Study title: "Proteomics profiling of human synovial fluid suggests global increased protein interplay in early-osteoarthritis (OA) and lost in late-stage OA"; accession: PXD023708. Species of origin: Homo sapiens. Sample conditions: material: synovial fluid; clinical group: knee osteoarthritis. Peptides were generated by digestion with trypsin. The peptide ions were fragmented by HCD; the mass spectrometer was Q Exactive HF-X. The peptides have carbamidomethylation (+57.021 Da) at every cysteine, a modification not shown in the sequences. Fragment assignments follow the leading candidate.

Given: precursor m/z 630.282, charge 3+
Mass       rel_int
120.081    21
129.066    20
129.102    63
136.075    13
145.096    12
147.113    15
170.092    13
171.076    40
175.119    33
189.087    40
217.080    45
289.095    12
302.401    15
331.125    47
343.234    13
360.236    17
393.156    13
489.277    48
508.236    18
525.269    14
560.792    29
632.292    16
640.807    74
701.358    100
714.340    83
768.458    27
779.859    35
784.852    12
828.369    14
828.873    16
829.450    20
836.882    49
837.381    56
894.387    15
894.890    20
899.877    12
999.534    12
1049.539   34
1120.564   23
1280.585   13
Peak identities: y_1 +R 175.12 | y_3 +GK 360.24 | y_4 +E 489.28 | y_6 +PD 701.36 | y_7 +K 829.45 | y_9 +GY 1049.54 | y_9++ 525.27 | y_10 +A 1120.56 | y_10++ 560.79 | y_11++ +C 640.81 | y_12++ +F 714.34 | y_13++ +M 779.86 | y_14++ +N 836.88 | y_15++ +D 894.39 | b_2 +TD 217.08 | b_3 +N 331.13 | y_11-NH3++ 632.29 | y_14-NH3++ 828.37 | a_2 189.09 | internal AG 129.07 | internal CAG 289.10 | internal NMF 393.16 | imm F 120.08 | imm Y 136.08 | y_14-NH3++ M+1 828.87 | y_14++ M+1 837.38 | y_15++ M+1 894.89
Sequence: TDNMFCAGYKPDEGKR
ID confidence: high, 99%
Not ruled out: none close
Mods: only the fixed ones
Formula: C79H121N23O27S2
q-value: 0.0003
Species: Homo sapiens